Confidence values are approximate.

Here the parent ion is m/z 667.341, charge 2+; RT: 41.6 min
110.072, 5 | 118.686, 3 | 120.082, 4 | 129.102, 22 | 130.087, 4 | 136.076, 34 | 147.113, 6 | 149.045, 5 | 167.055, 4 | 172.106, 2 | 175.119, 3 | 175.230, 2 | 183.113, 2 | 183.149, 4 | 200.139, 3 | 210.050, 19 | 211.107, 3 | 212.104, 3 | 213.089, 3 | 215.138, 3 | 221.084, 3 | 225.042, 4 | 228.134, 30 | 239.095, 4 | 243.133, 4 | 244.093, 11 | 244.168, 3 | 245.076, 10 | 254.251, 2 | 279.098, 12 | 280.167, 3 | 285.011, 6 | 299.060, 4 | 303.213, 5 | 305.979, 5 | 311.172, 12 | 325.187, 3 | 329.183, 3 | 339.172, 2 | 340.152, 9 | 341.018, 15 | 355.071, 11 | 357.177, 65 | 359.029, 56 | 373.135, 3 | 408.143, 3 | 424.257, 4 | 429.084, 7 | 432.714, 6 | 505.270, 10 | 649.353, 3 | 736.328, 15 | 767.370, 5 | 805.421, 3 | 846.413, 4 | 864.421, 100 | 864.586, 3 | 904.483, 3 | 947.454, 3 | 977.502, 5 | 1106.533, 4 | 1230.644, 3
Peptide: INEIPFDSDRK (0.99)
PTMs: none
Formula: C58H92N16O20
Monoisotopic mass: 1332.6674 Da
Bond coverage: 7 of 10
Protein: P-type Ca(2+) transporter (CD630_25030, Q182I9)
Protein's organism: Clostridioides difficile
Measured neutral mass: 1332.667 Da
Order taken from the database: I1-N2, F6-D7, S8-D9
What each peak is:
120.08: imm F
129.10: y1-H2O
130.09: y1-NH3
147.11: y1
200.14: a2
211.11: b2-NH3
215.14: int. EI-CO
228.13: b2
243.13: int. EI
244.09: int. NE
303.21: y2
329.18: a3
340.15: b3-NH3
357.18: b3
432.71: y7^2
505.27: y4
767.37: y6
846.41: y7-H2O
864.42: y7
977.50: y8
1106.53: y9

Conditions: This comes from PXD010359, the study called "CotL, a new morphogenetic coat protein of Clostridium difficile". The sample was taken from Clostridioides difficile 630. Conditions of this sample: strain: 630; material: spores; extract: total spore proteins, urea 8 M. The protein sample was treated with trypsin for digestion. Instrument = Q Exactive HF; fragmentation = HCD.